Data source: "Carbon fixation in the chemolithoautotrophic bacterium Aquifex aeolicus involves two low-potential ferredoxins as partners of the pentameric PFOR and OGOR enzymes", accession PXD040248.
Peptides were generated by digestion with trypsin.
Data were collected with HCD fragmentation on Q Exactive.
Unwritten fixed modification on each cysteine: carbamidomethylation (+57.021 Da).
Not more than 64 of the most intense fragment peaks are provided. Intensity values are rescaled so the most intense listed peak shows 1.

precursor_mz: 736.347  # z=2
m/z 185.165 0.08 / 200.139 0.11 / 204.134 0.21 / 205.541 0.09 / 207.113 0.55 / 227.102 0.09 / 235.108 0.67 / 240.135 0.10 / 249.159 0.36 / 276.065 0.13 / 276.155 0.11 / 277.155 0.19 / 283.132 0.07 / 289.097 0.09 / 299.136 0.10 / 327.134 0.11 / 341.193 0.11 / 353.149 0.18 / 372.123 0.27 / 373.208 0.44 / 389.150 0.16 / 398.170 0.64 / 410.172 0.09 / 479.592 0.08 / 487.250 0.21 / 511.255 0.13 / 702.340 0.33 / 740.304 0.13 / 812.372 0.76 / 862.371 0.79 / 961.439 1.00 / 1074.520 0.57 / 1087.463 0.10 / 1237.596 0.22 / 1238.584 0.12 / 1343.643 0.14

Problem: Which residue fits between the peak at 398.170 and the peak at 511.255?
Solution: The peaks are 113.085 apart, matching leucine or isoleucine (L/I) with residue mass 113.084.

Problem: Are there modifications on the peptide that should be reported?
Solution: None to report.

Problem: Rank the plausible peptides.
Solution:
1. AYYIVCSQNPEK: 0.99

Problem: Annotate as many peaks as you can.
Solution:
mz,ion
207.113,a2
227.102,internal PE
235.108,b2
249.159,internal YI-CO
276.155,y2
277.155,internal YI
299.136,internal YY-CO
327.134,internal YY
373.208,y3
398.170,b3
487.250,y4
511.255,b4
702.340,y6
862.371,y7
961.439,y8
1074.520,y9
1237.596,y10

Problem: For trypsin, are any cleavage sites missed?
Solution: The peptide contains none.

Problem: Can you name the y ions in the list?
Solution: y2, y3, y4, y6, y7, y8, y9 and y10.